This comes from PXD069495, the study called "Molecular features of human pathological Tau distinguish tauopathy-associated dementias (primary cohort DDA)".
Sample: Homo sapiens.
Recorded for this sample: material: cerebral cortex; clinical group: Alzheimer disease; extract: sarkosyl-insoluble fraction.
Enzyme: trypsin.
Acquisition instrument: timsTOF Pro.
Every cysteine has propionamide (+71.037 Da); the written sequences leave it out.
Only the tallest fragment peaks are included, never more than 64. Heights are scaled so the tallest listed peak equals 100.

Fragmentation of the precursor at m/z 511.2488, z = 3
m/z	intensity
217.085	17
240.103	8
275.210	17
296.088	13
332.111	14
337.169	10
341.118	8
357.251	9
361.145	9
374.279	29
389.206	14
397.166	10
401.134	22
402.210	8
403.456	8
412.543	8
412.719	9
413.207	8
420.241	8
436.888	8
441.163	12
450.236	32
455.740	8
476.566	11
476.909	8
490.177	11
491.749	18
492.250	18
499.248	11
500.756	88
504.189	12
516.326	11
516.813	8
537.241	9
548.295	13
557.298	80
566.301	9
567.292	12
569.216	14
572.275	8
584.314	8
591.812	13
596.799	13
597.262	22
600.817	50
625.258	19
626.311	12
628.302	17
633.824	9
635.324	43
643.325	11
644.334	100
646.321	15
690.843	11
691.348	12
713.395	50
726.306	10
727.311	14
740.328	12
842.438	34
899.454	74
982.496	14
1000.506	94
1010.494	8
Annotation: 275.210 -> y2, 374.279 -> y3, 713.395 -> y6, 842.438 -> y7, 899.454 -> y8, 450.236 -> y8^2, 1000.506 -> y9, 500.756 -> y9^2, 557.298 -> y10^2, 600.817 -> y11^2, 644.334 -> y12^2, 332.111 -> b3, 357.251 -> y3-NH3, 412.719 -> y7-H2O^2, 413.207 -> y7-NH3^2, 982.496 -> y9-H2O, 491.749 -> y9-H2O^2, 492.250 -> y9-NH3^2, 548.295 -> y10-H2O^2, 591.812 -> y11-H2O^2, 635.324 -> y12-H2O^2, 401.134 -> b4-H2O, 217.085 -> a2, 389.206 -> SSLT internal
Matches:
1. DESSLTGESDHVKK | 0.99
Mods: none
Elemental formula: C62H102N18O27
Calculated monoisotopic mass: 1530.7162 Da
Backbone bonds with an ion: 9 of 13
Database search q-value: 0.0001
Stretches of unproven order: D1-E2, S9-H11